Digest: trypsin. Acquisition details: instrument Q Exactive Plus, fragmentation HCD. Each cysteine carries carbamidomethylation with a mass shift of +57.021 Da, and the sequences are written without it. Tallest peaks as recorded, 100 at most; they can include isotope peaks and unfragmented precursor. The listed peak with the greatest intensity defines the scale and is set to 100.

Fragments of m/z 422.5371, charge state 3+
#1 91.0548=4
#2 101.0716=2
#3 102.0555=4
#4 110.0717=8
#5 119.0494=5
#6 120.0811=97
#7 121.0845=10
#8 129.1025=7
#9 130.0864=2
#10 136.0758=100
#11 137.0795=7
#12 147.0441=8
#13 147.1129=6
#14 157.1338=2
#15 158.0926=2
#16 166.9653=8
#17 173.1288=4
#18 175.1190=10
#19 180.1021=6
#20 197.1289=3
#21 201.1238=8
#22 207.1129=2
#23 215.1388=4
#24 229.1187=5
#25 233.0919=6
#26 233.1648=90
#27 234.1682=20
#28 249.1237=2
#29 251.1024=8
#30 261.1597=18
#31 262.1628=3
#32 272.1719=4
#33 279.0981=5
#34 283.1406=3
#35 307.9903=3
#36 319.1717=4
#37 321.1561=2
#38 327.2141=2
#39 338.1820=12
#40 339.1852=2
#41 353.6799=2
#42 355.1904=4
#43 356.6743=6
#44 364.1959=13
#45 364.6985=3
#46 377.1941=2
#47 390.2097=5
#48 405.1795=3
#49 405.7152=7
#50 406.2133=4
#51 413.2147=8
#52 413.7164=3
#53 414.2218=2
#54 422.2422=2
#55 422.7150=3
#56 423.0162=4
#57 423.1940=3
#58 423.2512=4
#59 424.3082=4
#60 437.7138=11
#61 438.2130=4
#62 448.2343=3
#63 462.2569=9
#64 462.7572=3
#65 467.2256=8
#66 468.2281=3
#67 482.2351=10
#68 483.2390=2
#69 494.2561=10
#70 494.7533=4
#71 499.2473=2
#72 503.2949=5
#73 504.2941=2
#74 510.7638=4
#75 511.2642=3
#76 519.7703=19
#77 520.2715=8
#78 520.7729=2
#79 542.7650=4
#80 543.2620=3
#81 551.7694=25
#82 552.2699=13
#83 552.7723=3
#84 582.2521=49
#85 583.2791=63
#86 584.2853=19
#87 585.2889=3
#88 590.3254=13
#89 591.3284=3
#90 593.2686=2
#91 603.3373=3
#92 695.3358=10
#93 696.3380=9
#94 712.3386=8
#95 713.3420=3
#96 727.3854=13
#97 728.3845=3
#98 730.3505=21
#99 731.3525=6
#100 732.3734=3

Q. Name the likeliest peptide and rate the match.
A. YDLM(ox)HSINTR
Conf.: firm

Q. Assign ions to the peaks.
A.
136.0758: immonium Y
551.7694: y9++
519.7703: y9-CH4SO++
590.3254: y5+
552.2699: y9++ isotope
364.1959: y6++
727.3854: y6+
338.1820: internal-HSI
437.7138: y7++
494.2561: y8++
175.1190: y1+
462.2569: y8-CH4SO++
251.1024: a2+
520.2715: y9-CH4SO++ isotope
110.0717: immonium H
405.7152: y7-CH4SO++
137.0795: immonium Y isotope
279.0981: b2+
390.2097: y3+
503.2949: y4+
438.2130: y7++ isotope
542.7650: y9-H2O++
355.1904: y6-H2O++
406.2133: y7-CH4SO++ isotope
494.7533: y8++ isotope
543.2620: y9-H2O++ isotope
364.6985: y6++ isotope
728.3845: y6+ isotope
552.7723: y9++ 2nd isotope
591.3284: y5+ isotope
462.7572: y8-CH4SO++ isotope
158.0926: y1-NH3+
339.1852: internal-HSI isotope
520.7729: y9-CH4SO++ 2nd isotope
504.2941: y4+ isotope

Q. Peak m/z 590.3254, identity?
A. Ion: y5+. m/z: 590.3254. Corresponds to the last 5 residues (SINTR), charge 1+.

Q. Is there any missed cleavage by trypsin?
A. No, none.

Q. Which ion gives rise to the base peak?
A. The peak at m/z 136.0758 comes from immonium Y, that is, the immonium ion of tyrosine.